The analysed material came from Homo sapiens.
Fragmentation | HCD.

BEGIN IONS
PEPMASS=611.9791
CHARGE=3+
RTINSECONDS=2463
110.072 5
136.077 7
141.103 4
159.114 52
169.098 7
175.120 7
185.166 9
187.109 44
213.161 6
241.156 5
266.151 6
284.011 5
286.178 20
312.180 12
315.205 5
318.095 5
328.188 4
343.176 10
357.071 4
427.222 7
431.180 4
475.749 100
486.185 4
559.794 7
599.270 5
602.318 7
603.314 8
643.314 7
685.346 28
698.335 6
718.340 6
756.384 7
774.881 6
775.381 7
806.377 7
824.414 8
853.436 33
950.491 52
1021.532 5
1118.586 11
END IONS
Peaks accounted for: 110.07: imm(H) | 159.11: a2+ | 169.10: b2-H2O+ | 175.12: y1+ | 185.17: internal VL-CO | 187.11: b2+ | 213.16: internal VL | 266.15: internal PAP | 286.18: b3+ | 312.18: y2+ | 318.10: internal DDS | 328.19: internal VLD | 343.18: y5++ | 427.22: y7++ | 431.18: internal LDDS | 475.75: y8++ | 559.79: y10++ | 603.31: y11++ | 685.35: y5+ | 698.34: b7-H2O+ | 718.34: y13++ | 756.38: y6+ | 774.88: y14++ | 775.38: y14++ isotope | 824.41: y15++ | 853.44: y7+ | 950.49: y8+ | 1021.53: y9+ | 1118.59: y10+
Call: SVVLDDSPAPPAPFEHR
Confidence: high
Formula: C82H124N22O26
Mass error: +5.3 ppm
Intensity explained: 89%
Backbone bonds with an ion: 12 of 16
Neutral mass: 1832.915 Da